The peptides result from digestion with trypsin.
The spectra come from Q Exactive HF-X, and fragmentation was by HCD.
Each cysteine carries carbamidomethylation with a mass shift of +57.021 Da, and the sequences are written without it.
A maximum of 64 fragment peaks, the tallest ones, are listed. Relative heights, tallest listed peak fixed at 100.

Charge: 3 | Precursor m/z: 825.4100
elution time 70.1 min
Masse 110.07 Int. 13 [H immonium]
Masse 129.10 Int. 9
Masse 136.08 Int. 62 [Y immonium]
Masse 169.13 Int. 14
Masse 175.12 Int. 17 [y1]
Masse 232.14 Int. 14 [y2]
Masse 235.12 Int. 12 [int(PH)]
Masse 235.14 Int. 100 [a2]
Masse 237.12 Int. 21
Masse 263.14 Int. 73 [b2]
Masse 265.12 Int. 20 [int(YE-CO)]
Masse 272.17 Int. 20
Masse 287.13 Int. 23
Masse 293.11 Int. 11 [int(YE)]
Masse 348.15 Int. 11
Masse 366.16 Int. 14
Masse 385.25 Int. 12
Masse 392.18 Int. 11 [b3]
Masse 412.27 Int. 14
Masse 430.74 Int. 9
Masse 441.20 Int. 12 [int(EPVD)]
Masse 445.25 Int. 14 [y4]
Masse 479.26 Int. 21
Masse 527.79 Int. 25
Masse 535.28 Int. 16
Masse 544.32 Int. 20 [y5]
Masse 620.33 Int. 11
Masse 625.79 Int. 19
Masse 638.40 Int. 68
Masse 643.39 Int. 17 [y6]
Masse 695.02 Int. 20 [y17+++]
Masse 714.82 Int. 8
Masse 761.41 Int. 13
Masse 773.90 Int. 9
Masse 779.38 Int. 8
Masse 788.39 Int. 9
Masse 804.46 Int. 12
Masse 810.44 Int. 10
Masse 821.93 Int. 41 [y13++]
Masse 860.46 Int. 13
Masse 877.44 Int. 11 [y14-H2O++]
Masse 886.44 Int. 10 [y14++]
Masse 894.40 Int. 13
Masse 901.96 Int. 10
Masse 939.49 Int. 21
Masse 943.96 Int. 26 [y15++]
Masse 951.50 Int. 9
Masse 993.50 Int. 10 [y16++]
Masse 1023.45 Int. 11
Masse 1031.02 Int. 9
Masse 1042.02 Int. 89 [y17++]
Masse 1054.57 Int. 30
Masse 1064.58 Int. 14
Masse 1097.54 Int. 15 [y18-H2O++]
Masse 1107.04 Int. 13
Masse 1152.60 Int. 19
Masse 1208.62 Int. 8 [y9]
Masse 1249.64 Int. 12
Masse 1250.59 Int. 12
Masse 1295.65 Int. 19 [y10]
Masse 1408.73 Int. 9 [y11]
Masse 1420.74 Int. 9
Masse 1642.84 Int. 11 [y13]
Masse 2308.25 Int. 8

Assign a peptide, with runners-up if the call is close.
VYEPVDEPHLSYCK(+114.04)VVNVGR - 99%